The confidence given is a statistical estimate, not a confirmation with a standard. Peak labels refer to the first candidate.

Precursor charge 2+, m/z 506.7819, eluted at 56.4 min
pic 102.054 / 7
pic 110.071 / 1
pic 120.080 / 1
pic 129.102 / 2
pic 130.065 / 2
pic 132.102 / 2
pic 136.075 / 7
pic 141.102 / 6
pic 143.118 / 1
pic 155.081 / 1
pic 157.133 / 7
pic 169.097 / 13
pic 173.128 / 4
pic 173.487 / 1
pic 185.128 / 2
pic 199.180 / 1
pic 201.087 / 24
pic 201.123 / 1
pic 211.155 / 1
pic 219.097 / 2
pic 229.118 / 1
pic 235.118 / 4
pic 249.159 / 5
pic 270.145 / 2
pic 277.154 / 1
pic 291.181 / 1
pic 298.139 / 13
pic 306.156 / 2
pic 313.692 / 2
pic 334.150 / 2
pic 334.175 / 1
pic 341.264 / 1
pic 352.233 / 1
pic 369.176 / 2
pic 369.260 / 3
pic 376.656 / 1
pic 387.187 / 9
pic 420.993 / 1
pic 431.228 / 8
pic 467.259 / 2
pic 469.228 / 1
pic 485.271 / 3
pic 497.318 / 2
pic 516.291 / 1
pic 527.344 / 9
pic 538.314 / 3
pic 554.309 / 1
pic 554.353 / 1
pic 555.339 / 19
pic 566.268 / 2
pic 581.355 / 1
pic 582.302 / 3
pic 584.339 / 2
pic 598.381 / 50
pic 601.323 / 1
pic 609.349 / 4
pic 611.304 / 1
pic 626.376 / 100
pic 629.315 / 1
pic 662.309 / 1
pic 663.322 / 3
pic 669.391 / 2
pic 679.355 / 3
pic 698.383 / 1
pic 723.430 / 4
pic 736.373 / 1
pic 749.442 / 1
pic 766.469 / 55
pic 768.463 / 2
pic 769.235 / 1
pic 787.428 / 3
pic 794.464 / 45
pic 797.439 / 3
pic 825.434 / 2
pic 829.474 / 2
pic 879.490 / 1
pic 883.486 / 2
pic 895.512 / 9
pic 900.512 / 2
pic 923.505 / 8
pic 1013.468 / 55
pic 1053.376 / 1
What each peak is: 219.097: y2, 387.187: y4, 369.260: b3, 555.339: b4, 626.376: b5, 313.692: b5(2+), 723.430: b6, 794.464: b7, 923.505: b8, 201.087: y2-H2O, 369.176: y4-H2O, 352.233: b3-NH3, 538.314: b4-NH3, 609.349: b5-NH3, 341.264: a3, 527.344: a4, 598.381: a5, 766.469: a7, 895.512: a8, 141.102: internal-AP-CO, 169.097: internal-AP, 298.139: internal-PAE, 102.054: immonium E
Top hit: RVLWAPAEA
Posterior probability: 0.99
Molecular formula: C47H73N13O12
Monoisotopic mass: 1011.5502 Da
Matched intensity: 69%
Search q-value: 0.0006
Order not fixed by the main ion series: R1-L3

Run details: This sample is of Homo sapiens origin. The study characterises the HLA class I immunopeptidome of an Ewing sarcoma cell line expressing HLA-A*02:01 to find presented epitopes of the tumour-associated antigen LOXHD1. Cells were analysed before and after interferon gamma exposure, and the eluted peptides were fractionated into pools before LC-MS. Sample details: run type: fraction series; strain: SK-N-MC expressing HLA-A*02:01; material: cells; health: Ewing sarcoma; treatment: untreated; extract: HLA class I peptides (bb7.2 immunoprecipitation); fraction: 10. Protease digestion: not performed. MS used: Orbitrap Fusion.